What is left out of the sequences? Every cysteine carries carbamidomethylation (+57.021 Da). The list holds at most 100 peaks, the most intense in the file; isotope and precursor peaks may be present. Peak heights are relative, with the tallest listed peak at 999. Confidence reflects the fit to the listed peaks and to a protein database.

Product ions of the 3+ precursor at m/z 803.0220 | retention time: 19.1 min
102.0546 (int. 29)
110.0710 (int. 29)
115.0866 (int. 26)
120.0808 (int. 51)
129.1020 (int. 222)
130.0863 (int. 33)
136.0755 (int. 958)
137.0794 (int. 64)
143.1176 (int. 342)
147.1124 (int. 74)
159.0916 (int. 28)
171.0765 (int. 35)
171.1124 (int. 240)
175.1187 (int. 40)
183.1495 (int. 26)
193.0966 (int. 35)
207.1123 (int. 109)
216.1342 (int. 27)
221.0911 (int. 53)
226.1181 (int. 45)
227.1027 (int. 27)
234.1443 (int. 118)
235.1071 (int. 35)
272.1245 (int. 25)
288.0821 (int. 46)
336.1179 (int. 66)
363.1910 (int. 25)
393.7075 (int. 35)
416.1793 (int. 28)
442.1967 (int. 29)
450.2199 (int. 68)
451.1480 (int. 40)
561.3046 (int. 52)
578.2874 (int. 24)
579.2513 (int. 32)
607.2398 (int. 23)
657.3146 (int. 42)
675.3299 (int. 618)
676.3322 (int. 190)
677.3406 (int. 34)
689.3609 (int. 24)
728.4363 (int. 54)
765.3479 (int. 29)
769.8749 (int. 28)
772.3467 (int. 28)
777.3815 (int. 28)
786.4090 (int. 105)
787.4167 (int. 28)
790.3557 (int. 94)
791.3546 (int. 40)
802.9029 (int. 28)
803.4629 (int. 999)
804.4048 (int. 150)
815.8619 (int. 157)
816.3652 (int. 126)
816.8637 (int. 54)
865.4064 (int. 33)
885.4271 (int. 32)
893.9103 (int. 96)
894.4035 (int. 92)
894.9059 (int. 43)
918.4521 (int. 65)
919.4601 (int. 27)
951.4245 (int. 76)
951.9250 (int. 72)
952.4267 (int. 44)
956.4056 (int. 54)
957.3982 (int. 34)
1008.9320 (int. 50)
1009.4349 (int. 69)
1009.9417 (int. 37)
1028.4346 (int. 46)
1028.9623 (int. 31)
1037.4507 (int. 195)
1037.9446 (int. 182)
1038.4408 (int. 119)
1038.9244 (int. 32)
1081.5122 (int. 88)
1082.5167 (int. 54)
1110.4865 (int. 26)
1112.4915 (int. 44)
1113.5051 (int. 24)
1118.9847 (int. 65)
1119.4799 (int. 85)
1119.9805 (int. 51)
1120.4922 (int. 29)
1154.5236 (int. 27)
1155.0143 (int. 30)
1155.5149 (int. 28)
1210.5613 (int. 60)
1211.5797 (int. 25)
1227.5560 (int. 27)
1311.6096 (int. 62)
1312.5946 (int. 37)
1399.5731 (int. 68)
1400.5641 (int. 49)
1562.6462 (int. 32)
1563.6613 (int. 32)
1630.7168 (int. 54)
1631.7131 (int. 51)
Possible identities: {"VAYGDDGVTW[+31.9898]TEYKDPGASESK": "90%"}
Mods: dioxidation on W10
Calculated mass: 2406.0499 Da
Intensity explained: 69%
Cleavages seen: 19 of 21
Precursor neutral mass: 2406.044 Da
Labelled peaks:
Y immonium 136.0755
y7 675.3299
a2 143.1176
b2 171.1124
y1-H2O 129.1020
y19²⁺ 1037.4507
y7+i 676.3322
y19²⁺+i 1037.9446
y14²⁺ 815.8619
y14²⁺+i 816.3652
y19²⁺+2i 1038.4408
y2 234.1443
internal AY-CO 207.1123
y16²⁺ 893.9103
y8 790.3557
y10 1081.5122
y20²⁺+i 1119.4799
y17²⁺ 951.4245
y1 147.1124
y17²⁺+i 951.9250
y18²⁺+i 1009.4349
y4 450.2199
internal YGD 336.1179
y20²⁺ 1118.9847
y9 918.4521
Y immonium+i 137.0794
y12 1311.6096
y11 1210.5613
y10+i 1082.5167
y14 1630.7168
y14²⁺+2i 816.8637
internal YG 221.0911
y20²⁺+2i 1119.9805
y14+i 1631.7131
y18²⁺ 1008.9320
internal GDD 288.0821
y19-H2O²⁺ 1028.4346
internal PGA 226.1181
y17²⁺+2i 952.4267
y7-H2O 657.3146
y8+i 791.3546
internal YGDD 451.1480
y18²⁺+2i 1009.9417
internal YG-CO 193.0966
internal AY 235.1071
y7+2i 677.3406
y1-NH3 130.0863
y15²⁺ 865.4064
E immonium 102.0546
y13²⁺ 765.3479
internal PGASE 442.1967
W immonium 159.0916
y8-H2O 772.3467
y2-H2O 216.1342
y9+i 919.4601
y20-NH3²⁺ 1110.4865
internal DGV 272.1245
y3 363.1910
y6 578.2874

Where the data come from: Protease: trypsin. The instrument used was Orbitrap Exploris 480.